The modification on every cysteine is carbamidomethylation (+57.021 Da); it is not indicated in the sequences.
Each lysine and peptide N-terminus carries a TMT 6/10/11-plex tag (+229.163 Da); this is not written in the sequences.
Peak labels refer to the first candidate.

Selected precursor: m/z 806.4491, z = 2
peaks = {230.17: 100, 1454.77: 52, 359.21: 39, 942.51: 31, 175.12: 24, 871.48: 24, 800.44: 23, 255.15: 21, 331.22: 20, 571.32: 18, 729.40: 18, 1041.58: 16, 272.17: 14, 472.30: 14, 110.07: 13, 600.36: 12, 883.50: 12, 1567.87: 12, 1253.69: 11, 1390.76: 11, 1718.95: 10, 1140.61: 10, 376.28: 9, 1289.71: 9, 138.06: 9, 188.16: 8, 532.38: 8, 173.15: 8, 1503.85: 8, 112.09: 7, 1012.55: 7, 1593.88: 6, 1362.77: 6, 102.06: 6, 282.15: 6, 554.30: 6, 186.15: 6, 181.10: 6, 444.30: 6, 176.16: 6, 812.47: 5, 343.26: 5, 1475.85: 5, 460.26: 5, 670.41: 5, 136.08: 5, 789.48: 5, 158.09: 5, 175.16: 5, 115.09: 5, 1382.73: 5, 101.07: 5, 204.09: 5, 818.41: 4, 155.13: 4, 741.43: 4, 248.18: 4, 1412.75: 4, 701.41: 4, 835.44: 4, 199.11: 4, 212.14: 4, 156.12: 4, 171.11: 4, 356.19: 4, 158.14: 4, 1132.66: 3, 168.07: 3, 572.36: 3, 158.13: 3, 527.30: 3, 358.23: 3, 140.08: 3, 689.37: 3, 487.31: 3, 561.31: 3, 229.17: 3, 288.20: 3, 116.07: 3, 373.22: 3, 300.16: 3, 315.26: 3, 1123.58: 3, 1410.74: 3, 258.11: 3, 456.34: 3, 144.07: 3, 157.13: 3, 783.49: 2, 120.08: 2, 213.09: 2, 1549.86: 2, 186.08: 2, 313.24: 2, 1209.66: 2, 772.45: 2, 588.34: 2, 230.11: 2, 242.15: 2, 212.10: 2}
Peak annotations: y1 at 175.12 | y2 at 272.17 | y3 at 373.22 | y5 at 571.32 | y7 at 741.43 | y8 at 812.47 | y9 at 883.50 | y10 at 1012.55 | y11 at 1140.61 | y12 at 1253.69 | b1 at 359.21 | b2 at 472.30 | b3 at 600.36 | b4 at 729.40 | b5 at 800.44 | b6 at 871.48 | b7 at 942.51 | b8 at 1041.58 | y1-NH3 at 158.09 | y2-NH3 at 255.15 | y3-NH3 at 356.19 | y5-NH3 at 554.30 | y11-NH3 at 1123.58 | a1 at 331.22 | a2 at 444.30 | a3 at 572.36 | a4 at 701.41 | a5 at 772.45 | int(AV) at 171.11 | int(PT-H2O) at 181.10 | int(PT) at 199.11 | int(QE-CO) at 230.11 | int(LQ) at 242.15 | int(QE) at 258.11 | int(PTT-H2O) at 282.15 | int(PTT) at 300.16 | imm Q at 101.07 | imm E at 102.06 | imm R-NH3 at 112.09 | intact tag at 230.17
Best candidate: ELQEAAAVPTTPR 99%
PTMs: only the fixed ones
Monoisotopic mass: 1610.8831 Da
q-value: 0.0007

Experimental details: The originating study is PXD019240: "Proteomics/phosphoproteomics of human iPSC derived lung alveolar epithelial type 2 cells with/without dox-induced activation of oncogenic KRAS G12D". The sample originates from Homo sapiens. The sample: strain: iPSC line with NKX2-1 GFP and SFTPC tdTomato reporters; material: iPSC-derived alveolar epithelial type 2 cells; genotype: doxycycline-inducible KRAS G12D in AAVS1; extract: whole proteome; tmt mix: doxycycline vs vehicle. Digestion of the proteins employed trypsin. These spectra were measured on Q Exactive HF-X. Where isotope peaks gave a fragment's charge, it was converted to its singly charged m/z.